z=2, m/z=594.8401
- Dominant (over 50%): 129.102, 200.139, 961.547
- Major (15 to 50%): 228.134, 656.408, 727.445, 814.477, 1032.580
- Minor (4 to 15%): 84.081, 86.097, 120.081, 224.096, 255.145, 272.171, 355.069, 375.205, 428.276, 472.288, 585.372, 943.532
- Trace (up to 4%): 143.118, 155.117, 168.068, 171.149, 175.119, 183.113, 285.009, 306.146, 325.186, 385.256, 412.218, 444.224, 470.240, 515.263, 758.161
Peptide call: [Carbamidomethyl]-VAFSAALSLPR (80%)
Labelled peaks: imm(L/I) = 86.097 | imm(F) = 120.081 | a1 = 129.102 | y1 = 175.119 | a2 = 200.139 | b2 = 228.134 | y2-NH3 = 255.145 | y2 = 272.171 | int AFS = 306.146 | b3 = 375.205 | y3 = 385.256 | b4-H2O = 444.224 | y4 = 472.288 | b5-H2O = 515.263 | y5 = 585.372 | y6 = 656.408 | y7 = 727.445 | y8 = 814.477 | y9-H2O = 943.532 | y9 = 961.547 | y10 = 1032.580

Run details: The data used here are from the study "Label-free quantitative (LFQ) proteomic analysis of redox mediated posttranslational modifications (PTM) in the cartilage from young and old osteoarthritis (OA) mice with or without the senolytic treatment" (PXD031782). Taxonomy: Mus musculus. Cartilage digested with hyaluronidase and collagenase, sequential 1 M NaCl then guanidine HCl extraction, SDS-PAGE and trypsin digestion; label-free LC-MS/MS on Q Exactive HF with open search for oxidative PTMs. Recorded for this sample: strain: C57BL/6; material: knee joint cartilage; health: osteoarthritis (anterior cruciate ligament transection). Proteins were subjected to digestion with trypsin. Analysis was carried out on Q Exactive HF.